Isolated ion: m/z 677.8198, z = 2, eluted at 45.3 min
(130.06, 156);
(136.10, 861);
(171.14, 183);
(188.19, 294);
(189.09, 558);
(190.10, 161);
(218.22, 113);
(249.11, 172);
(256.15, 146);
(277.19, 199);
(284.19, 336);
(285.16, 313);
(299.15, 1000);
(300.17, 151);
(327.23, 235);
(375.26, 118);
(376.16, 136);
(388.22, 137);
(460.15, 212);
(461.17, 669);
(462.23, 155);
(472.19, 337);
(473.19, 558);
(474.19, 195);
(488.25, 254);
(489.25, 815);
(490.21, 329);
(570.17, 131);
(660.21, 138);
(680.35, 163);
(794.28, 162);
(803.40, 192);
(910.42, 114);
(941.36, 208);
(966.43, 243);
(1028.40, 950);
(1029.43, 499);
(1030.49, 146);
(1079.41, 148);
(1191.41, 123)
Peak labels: a2 = 299.15, y9 = 1028.40, y9 isotope = 1029.43, b2 = 327.23, y8 = 941.36, y6 = 680.35, y7 = 794.28, y1-NH3 = 130.06, y4 = 388.22, y10 or b10-NH3 = 1191.41, y2 = 218.22
Candidate: YYSFNYEGIAK
How sure: 0.99
Calculated monoisotopic mass: 1353.6241 Da | Mass error: +0.7 ppm | Share of listed intensity explained: 31% | Organism: Sus scrofa | Precursor neutral mass: 1353.625 Da

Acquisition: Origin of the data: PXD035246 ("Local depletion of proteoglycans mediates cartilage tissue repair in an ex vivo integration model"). Species of origin: Sus scrofa domesticus. Sample conditions: material: articular cartilage explant; medium: SILAC DMEM with 10% dialyzed FBS, heavy arginine and lysine. Enzyme: trypsin. Acquisition details: instrument Orbitrap Fusion Lumos, fragmentation HCD. The fragment scans are low resolution (about ±0.5 m/z).